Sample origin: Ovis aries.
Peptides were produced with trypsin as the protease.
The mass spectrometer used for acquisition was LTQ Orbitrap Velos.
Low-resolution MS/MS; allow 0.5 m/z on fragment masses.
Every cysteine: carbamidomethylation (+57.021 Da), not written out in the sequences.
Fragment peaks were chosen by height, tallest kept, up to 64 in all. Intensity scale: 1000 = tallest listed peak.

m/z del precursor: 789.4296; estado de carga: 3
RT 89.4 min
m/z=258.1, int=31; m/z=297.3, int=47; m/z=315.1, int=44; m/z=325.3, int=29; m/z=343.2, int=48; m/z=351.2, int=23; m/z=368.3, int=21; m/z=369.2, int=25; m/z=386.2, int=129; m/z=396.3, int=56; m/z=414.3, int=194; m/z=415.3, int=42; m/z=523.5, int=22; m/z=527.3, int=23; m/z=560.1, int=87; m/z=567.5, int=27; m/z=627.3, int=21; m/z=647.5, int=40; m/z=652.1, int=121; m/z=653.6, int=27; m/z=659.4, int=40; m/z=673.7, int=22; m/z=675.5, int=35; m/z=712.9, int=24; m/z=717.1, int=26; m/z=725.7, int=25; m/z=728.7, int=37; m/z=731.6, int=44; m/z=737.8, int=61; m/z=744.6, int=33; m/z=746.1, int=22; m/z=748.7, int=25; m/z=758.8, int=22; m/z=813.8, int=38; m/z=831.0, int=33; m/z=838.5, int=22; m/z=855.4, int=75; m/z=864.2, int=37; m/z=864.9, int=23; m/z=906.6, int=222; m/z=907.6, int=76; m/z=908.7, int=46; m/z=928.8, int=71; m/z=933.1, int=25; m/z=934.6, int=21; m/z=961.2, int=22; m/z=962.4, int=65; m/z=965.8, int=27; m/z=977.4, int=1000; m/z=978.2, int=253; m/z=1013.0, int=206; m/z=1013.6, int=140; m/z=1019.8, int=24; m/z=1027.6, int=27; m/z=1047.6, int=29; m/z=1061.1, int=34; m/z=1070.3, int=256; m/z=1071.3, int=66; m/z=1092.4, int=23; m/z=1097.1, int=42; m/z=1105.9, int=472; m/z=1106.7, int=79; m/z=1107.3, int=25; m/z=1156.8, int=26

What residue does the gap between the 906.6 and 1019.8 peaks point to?
Taking the difference yields 113.2, in agreement with leucine or isoleucine (L/I), residue mass 113.1.

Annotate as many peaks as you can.
- y(17) 2+, 977.4
- y(20) 2+, 1105.9
- y(19) 2+, 1070.3
- y(8), 906.6
- y(18) 2+, 1013.0
- b(5), 414.3
- a(5), 386.2
- y(17) 3+, 652.1
- y(8) 13C, 907.6
- b(4), 343.2
- b(5) 13C, 415.3
- y(14) 2+, 813.8
- y(15) 2+, 864.2
- y(12) 2+, 728.7
- b(4)-H2O, 325.3
- y(10), 1156.8
- y(9), 1019.8

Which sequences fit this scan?
GVADAPETGLLWHIPLTFITSK
Confidence: 99%

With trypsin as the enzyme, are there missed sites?
It has none.

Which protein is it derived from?
Endoplasmic reticulum aminopeptidase 1 (JEQ12_017116, A0A6P3TSR9), residues 612 to 633 (shared; other genes: 1).

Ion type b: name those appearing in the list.
b4 and b5.